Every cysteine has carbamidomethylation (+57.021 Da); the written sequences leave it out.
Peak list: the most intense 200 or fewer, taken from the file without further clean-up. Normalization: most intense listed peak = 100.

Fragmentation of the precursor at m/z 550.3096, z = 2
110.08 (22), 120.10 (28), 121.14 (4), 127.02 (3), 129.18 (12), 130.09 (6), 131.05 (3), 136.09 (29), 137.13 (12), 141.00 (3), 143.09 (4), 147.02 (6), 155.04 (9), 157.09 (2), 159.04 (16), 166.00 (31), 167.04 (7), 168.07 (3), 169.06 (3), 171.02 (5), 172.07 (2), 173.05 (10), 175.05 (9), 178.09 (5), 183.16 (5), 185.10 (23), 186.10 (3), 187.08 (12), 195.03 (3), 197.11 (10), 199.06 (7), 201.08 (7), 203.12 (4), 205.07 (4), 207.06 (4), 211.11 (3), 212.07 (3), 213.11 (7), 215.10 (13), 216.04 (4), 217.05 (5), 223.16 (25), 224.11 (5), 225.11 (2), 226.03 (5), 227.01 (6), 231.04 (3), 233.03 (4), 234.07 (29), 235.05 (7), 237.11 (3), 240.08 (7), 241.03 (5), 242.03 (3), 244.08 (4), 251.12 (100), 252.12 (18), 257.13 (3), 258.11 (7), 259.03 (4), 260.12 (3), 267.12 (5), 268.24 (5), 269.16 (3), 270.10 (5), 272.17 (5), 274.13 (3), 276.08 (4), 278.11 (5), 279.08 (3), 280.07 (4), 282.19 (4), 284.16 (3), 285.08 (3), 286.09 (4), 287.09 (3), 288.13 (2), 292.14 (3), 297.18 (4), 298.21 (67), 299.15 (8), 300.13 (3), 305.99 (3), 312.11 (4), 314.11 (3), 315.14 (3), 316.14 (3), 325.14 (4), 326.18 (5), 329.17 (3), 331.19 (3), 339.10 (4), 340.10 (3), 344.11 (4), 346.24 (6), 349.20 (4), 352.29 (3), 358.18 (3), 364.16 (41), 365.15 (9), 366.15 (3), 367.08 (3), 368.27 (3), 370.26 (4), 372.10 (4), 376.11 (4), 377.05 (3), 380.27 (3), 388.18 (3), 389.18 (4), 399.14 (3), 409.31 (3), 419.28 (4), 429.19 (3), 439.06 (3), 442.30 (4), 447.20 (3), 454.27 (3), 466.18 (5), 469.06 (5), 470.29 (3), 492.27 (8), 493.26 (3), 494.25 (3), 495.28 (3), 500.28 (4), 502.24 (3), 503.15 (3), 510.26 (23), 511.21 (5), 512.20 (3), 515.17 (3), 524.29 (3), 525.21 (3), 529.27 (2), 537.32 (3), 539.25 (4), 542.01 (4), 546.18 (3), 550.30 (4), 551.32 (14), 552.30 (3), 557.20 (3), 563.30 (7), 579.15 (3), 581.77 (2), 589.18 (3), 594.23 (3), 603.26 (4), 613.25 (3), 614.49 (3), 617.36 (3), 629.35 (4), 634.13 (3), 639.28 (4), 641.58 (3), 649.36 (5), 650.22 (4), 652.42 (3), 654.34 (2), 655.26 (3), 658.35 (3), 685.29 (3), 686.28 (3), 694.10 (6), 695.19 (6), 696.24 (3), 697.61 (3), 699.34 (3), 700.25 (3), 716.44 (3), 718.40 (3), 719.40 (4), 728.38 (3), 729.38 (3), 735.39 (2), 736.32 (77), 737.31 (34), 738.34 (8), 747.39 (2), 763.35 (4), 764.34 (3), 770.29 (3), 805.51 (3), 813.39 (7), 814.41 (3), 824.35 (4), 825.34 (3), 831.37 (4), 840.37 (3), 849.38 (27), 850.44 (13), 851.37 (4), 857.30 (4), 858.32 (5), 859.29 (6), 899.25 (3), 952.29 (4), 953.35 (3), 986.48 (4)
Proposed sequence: IHIPEPDLR[Label:13C(6)15N(4)]
Assignment confidence: very high, 99%
Mods: a heavy SILAC label on R9
Elemental formula: C43[13C]6H80N10[15N]4O14
Precursor mass error: -1.3 ppm
Matched intensity: 38%
Protein match: Forkhead box protein K1 (FOXK1, P85037)
Observed mass: 1098.605 Da
Order taken from the database: P6-D7
Fragment matches: b2 at 251.12, y6 at 736.32, y2 at 298.21, b3 at 364.16, y6 13C at 737.31, b2-NH3 at 234.07, y7 at 849.38, a2 at 223.16, y1 at 185.10, y4 at 510.26, imm H at 110.08, y7 13C at 850.44, b3 13C at 365.15, y4-H2O at 492.27, b3-H2O at 346.24, y4 13C at 511.21, y5 at 639.28, y8 at 986.48

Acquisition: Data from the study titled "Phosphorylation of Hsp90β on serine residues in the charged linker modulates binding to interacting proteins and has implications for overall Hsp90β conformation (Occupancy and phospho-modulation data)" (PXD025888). The sample under study is from Homo sapiens. Spectrometer: Orbitrap Fusion. The fragment scans are low resolution (about ±0.5 m/z).